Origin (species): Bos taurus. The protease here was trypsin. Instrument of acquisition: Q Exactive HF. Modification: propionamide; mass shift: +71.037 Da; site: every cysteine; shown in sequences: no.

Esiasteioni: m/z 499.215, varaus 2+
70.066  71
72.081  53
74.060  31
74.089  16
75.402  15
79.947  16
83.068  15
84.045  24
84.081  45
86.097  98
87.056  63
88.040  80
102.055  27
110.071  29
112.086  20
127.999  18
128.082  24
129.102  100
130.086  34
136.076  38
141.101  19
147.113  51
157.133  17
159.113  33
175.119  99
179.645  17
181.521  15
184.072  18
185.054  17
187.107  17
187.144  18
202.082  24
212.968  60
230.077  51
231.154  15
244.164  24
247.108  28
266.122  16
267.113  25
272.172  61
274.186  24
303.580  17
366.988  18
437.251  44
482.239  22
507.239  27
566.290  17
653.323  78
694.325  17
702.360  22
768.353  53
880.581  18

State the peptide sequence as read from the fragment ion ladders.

From precursor m/z 499.215 and charge 2+, the neutral mass comes to 996.415 Da.

For the y series, read from the C-terminus and start from water plus a proton (19.018):
y1 175.119: +156.101 = R
y2 274.186: +99.067 = V
y3 437.251: +163.065 = Y
y4 566.290: +129.039 = E
y5 653.323: +87.033 = S
y6 768.353: +115.030 = D
From the end of the y ladder to the whole peptide (MH+): 229.07 = possibly D + N

So far the sequence reads [229.07 Da]DSEYVR, with masses in place of the unread parts.

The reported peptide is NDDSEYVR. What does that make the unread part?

229.07: ND, 229.070 by calculation
Peptide mass: 996.415 Da (calculated).

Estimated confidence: confident
Peaks accounted for: 72.081: imm(V), 84.045: imm(E-18), 87.056: a1, 88.040: imm(D), 102.055: imm(E), 112.086: imm(R-17), 136.076: imm(Y), 175.119: y1, 202.082: a2, 230.077: b2, 274.186: y2, 437.251: y3, 566.290: y4, 653.323: y5, 768.353: y6